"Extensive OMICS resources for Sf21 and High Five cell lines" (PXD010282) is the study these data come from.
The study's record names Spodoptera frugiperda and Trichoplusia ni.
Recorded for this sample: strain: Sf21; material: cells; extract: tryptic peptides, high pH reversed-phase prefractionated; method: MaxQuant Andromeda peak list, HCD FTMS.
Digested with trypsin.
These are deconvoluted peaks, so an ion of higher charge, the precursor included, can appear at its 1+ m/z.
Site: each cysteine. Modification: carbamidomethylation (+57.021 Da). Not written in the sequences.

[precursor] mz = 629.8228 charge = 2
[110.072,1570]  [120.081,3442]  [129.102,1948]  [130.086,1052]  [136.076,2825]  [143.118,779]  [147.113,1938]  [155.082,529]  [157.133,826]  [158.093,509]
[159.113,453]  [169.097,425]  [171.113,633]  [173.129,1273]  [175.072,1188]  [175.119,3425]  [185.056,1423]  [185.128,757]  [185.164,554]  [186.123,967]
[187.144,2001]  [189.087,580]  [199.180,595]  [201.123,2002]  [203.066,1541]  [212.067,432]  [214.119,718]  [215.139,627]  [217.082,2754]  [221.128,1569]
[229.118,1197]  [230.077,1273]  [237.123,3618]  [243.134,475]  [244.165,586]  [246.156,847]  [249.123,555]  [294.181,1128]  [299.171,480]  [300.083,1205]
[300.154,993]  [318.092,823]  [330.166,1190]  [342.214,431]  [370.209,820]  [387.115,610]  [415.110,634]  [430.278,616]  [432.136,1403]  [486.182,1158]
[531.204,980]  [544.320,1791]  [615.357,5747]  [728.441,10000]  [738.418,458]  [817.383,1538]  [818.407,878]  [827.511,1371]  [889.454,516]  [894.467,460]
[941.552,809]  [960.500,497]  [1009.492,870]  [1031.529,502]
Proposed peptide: DSDNVLANAIAR, confident, 99%
Modifications: none; Chemical formula: C51H87N17O20; Theoretical neutral mass: 1257.6313 Da; Mass error: -0.2 ppm; Bond coverage: 9 of 11; Order not shown by the fragments: D1-S2, A9-I10
Labelled peaks:
157.133 internal LA-CO
158.093 y1-NH3
175.072 a2
175.119 y1
185.056 b2-H2O
185.128 internal LA
186.123 internal NV-CO
203.066 b2
214.119 internal NV
230.077 internal DN
246.156 y2
299.171 internal LAN
300.083 b3-H2O
318.092 b3
342.214 y3-NH3
370.209 internal LANA
415.110 b4-NH3
430.278 y4
432.136 b4
531.204 b5
544.320 y5
615.357 y6
728.441 y7
827.511 y8
941.552 y9